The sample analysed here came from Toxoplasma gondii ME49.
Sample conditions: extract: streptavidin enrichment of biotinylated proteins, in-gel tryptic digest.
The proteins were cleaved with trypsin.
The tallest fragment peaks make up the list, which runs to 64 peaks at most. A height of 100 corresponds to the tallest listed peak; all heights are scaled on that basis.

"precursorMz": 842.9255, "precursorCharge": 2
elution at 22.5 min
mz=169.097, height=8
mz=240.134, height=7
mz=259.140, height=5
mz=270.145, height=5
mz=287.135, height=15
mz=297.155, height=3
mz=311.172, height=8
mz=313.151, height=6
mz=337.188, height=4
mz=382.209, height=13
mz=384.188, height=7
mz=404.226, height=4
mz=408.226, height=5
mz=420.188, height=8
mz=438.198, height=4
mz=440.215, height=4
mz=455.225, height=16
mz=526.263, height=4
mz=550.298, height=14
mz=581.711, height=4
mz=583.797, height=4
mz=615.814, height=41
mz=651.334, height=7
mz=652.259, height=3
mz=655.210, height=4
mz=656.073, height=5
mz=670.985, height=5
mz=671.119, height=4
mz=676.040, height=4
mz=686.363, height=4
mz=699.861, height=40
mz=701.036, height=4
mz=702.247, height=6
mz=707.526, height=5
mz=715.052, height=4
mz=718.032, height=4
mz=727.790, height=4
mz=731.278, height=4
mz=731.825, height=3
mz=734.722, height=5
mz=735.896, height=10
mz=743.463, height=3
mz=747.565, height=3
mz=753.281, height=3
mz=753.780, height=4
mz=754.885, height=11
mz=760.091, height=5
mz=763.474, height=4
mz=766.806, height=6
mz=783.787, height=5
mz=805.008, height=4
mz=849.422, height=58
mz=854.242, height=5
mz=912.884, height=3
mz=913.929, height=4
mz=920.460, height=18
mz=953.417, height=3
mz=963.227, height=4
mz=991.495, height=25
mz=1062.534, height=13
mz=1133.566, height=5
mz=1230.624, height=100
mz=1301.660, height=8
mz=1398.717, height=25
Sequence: TGQPAPAAAAPGYQTQR
Posterior probability: 0.99
Alternatives: none close
Calculated monoisotopic mass: 1683.8329 Da
Precursor error: +2.1 ppm
Intensity explained: 71%
Backbone bonds with an ion: 9 of 16
Organism: Toxoplasma gondii
Neutral mass: 1683.836 Da
Order taken from the database: T1-Q3, P11-Q14, T15-R17
Peaks accounted for: 1230.624 is y12 | 849.422 is y7 | 615.814 is y12²⁺ | 699.861 is y14²⁺ | 1398.717 is y14 | 991.495 is y9 | 920.460 is y8 | 455.225 is b5 | 287.135 is b3 | 1062.534 is y10 | 382.209 is PAAAA internal | 754.885 is y15-H2O²⁺ | 311.172 is APAA internal | 1301.660 is y13 | 169.097 is PA internal | 240.134 is APA internal | 384.188 is b4 | 651.334 is y13²⁺ | 408.226 is PAPAA internal | 1133.566 is y11 | 259.140 is a3 | 337.188 is PAPA internal | 438.198 is b5-NH3 | 404.226 is y3 | 297.155 is QPA internal